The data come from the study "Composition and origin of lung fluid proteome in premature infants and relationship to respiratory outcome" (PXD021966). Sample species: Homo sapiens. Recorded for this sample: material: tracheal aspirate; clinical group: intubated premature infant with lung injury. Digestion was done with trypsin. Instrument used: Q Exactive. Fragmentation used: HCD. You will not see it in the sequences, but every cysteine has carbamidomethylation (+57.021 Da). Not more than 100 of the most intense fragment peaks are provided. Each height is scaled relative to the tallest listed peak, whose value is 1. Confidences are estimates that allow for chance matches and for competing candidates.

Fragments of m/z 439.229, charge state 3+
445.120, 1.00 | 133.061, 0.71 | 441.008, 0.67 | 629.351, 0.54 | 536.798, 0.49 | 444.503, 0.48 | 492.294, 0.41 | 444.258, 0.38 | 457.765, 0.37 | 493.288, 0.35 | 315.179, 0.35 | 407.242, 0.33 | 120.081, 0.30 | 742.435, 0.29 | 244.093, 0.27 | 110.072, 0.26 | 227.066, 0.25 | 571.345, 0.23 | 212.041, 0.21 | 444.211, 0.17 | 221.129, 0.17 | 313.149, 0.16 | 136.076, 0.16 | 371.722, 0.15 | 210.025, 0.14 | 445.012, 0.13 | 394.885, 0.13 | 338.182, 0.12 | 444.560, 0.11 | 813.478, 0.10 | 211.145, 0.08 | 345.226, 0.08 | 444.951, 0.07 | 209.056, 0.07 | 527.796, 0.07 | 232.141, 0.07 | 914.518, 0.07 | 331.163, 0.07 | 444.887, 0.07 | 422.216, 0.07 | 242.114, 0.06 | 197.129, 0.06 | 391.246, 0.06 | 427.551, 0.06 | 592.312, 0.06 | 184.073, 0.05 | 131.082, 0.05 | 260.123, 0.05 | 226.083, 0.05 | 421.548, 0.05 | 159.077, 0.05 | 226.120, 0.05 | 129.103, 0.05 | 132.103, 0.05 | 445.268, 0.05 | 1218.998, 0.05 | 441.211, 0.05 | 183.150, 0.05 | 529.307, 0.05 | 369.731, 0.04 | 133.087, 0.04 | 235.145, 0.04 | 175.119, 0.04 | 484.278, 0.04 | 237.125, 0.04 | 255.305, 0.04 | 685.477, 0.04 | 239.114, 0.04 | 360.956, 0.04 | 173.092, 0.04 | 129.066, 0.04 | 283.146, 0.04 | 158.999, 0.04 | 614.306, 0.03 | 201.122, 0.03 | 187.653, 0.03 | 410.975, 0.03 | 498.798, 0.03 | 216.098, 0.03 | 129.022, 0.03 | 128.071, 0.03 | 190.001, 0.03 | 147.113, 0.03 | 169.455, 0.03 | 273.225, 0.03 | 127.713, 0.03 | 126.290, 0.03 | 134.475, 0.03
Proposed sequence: DQSATALHFLGR (secure)
Mods: none
Monoisotopic mass: 1314.6680 Da
Matched intensity: 44%
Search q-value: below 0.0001
Protein: Angiotensinogen (AGT, P01019)
Location: 457-468
Peptide ends: one end was not made by the enzyme
Residues the ladder does not order: D1-Q2
Fragment assignments:
110.072 → imm. H
120.081 → imm. F
131.082 → internal SA-CO
159.077 → internal SA
173.092 → internal AT
175.119 → y1
216.098 → a2
226.083 → b2-H2O
227.066 → b2-NH3
232.141 → y2
242.114 → internal SAT-H2O
244.093 → b2
260.123 → internal SAT
315.179 → y5++
331.163 → internal SATA
345.226 → y3
371.722 → y6++
407.242 → y7++
457.765 → y8++
484.278 → y9-H2O++
492.294 → y4
493.288 → y9++
527.796 → y10-H2O++
536.798 → y10++
592.312 → y11-NH3++
629.351 → y5
742.435 → y6
813.478 → y7
914.518 → y8